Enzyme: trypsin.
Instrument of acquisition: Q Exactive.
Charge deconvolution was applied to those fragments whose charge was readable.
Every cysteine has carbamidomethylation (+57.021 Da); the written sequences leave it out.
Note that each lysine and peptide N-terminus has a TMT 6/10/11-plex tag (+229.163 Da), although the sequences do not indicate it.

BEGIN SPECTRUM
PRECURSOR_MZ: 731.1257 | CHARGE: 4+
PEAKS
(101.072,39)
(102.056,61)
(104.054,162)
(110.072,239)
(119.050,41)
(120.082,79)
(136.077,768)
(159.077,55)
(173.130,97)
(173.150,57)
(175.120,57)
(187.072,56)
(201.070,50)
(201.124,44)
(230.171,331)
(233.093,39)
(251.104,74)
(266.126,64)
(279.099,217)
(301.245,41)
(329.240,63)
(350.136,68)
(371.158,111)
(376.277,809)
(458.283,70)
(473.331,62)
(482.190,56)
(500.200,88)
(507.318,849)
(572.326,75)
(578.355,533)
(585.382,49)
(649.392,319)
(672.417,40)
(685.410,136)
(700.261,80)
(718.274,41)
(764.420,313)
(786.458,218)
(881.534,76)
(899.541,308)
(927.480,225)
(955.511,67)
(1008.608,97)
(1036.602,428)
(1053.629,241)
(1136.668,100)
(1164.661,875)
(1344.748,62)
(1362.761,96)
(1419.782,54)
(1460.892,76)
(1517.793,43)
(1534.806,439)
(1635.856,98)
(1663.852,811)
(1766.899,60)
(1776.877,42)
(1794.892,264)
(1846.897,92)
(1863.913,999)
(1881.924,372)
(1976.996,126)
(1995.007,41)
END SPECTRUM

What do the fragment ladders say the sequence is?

The precursor has m/z 731.1257 and charge 4+, which gives a neutral mass of 2920.474 Da.

y fragments, read from the C-terminus, starting with one water and one proton (19.018):
y1 376.277: +357.259 = K(+229.16)
y2 507.318: +131.041 = M
y3 578.355: +71.037 = A
y4 649.392: +71.037 = A
y5 764.420: +115.028 = D
y6 927.480: +163.060 = Y
Step from the last y ion to MH+: 1994.00 = a stretch of undetermined residues

b ladder from the N-terminus, baseline proton = 1.007:
b1 329.240: +328.233 = V with the terminal +229.16
b2 458.283: +129.043 = E
b ion 572.326: +114.043 = tentatively N, or G + G
b ion 685.410: +113.084 = L/I
b ion 786.458: +101.048 = T
b ion 899.541: +113.083 = L/I
b ion 1036.602: +137.061 = H
b ion 1164.661: +128.059 = Q
b ion 1362.761: +198.100 = a mass that would fit P + T
b ion 1419.782: +57.021 = G
b ion 1534.806: +115.024 = D
b ion 1663.852: +129.046 = E
b ion 1794.892: +131.040 = M
b ion 1881.924: +87.032 = S
b ion 1995.007: +113.083 = L/I

The steps fix VE<114.043>LTLHQ<198.100>GDEMSLYDAAMK, where a mass stands for residues that they leave open. Leu and Ile weigh the same, so both are written L.

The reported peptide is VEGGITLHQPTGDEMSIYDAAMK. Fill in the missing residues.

The gap of 114.043 is GG, calculated 114.043.
The gap of 198.100 is PT, calculated 198.100.
The peptide's calculated mass is 2920.472 Da.

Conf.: firm
What each peak is:
101.072: imm Q
102.056: imm E
104.054: imm M
110.072: imm H
136.077: imm Y
159.077: internal TG
173.130: internal SI-CO
187.072: internal EG
201.124: internal SI
230.171: tag ion
251.104: internal YD-CO
266.126: internal HQ
279.099: internal YD
301.245: a1
329.240: b1
350.136: internal YDA
371.158: internal PTGD
376.277: y1
458.283: b2
500.200: internal PTGDE
507.318: y2
572.326: b4
578.355: y3
649.392: y4
685.410: b5
764.420: y5
786.458: b6
881.534: b7-H2O
899.541: b7
927.480: y6
1008.608: a8
1036.602: b8
1136.668: a9
1164.661: b9
1344.748: b11-H2O
1362.761: b11
1419.782: b12
1517.793: b13-NH3
1534.806: b13
1635.856: a14
1663.852: b14
1766.899: a15
1776.877: b15-H2O
1794.892: b15
1863.913: b16-H2O
1881.924: b16
1976.996: b17-H2O
1995.007: b17